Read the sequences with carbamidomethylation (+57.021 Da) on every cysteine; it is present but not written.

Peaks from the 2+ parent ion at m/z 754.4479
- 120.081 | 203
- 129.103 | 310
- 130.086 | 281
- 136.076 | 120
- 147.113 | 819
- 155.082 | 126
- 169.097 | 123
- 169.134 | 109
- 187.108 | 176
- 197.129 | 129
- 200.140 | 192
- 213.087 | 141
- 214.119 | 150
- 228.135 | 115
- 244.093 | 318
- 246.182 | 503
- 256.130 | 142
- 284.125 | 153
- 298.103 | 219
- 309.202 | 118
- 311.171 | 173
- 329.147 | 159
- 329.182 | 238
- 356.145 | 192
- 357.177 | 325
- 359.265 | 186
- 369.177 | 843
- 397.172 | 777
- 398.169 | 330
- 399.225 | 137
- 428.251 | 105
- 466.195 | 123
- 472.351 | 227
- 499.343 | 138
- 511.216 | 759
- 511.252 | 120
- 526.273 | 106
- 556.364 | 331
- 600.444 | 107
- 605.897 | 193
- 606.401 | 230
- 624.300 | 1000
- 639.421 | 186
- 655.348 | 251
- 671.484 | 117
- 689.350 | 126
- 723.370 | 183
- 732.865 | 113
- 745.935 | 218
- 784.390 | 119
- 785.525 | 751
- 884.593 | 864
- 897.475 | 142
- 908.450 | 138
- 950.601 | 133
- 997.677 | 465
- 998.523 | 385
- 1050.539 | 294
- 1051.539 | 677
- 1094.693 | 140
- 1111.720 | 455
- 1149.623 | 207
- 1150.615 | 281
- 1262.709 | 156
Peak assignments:
m/z 147.113: y1 +K
m/z 246.182: y2 +V
m/z 359.265: y3 +L
m/z 472.351: y4 +L
m/z 600.444: y5 +K
m/z 671.484: y6 +A
m/z 785.525: y7 +N
m/z 884.593: y8 +V
m/z 997.677: y9 +L
m/z 499.343: y9++
m/z 1111.720: y10 +N
m/z 556.364: y10++
m/z 605.897: y11++ +V
m/z 298.103: b3 +[Gln->pyro-Glu]-QAD
m/z 397.172: b4 +V
m/z 511.216: b5 +N
m/z 624.300: b6 +L
m/z 723.370: b7 +V
m/z 908.450: b9 +NA
m/z 1149.623: b11 +KL
m/z 1262.709: b12 +L
m/z 129.103: y1-H2O
m/z 130.086: y1-NH3
m/z 1094.693: y10-NH3
m/z 155.082: a2
m/z 369.177: a4
m/z 745.935: p-NH3++
m/z 200.140: internal-AK
m/z 214.119: internal-VN
m/z 228.135: internal-NL
m/z 329.147: internal-DVN
m/z 606.401: y11++ isotope
Ranking:
* [Gln->pyro-Glu]-QADVNLVNAKLLVK (confidence 0.99)
Error: +2.8 ppm; Bonds covered: 11 of 13; Protein match: D-3-phosphoglycerate dehydrogenase (PHGDH, O43175); Protein positions: 385-398; Neutral mass: 1506.881 Da; Order not fixed by the main ion series: Q1-D3

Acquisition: Species sampled: Homo sapiens. The sample: material: cells; strain: 143B.TK- and its rho0 derivative (mixed); method: SILAC labelling, Q Exactive; silac mix: rho0 cells versus parental 143B.TK- cells. The digest was prepared with trypsin. Peptides were fragmented with HCD.